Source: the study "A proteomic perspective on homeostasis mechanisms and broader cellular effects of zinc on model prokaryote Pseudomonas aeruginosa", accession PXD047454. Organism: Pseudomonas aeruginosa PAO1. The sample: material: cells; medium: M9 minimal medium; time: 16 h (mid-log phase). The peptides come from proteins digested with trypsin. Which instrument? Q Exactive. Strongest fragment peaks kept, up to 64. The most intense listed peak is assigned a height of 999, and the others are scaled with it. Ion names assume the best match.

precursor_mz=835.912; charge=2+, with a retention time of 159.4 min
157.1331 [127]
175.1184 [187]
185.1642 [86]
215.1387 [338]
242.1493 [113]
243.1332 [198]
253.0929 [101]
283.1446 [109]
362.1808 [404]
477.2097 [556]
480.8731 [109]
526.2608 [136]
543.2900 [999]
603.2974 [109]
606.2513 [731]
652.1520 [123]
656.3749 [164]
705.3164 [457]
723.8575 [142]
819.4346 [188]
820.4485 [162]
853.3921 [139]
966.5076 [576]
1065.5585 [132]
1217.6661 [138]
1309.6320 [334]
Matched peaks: 543.2900 [y5]; 606.2513 [b5]; 966.5076 [y8]; 477.2097 [b4]; 705.3164 [b6]; 362.1808 [b3]; 1309.6320 [y11]; 819.4346 [y7]; 175.1184 [y1]; 656.3749 [y6]; 723.8575 [y12^2]; 526.2608 [y5-NH3]; 1065.5585 [y9]; 253.0929 [int. HD]
Sequence: [Gln->pyro-Glu]-QIHDEVFYIPGVDR
Confidence: 0.99
Not ruled out: none in contention
Elemental formula: C77H111N19O23
Calculated mass: 1669.8100 Da
Share of listed intensity explained: 74%
Bond coverage: 9 of 13
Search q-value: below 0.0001
Precursor neutral mass: 1669.809 Da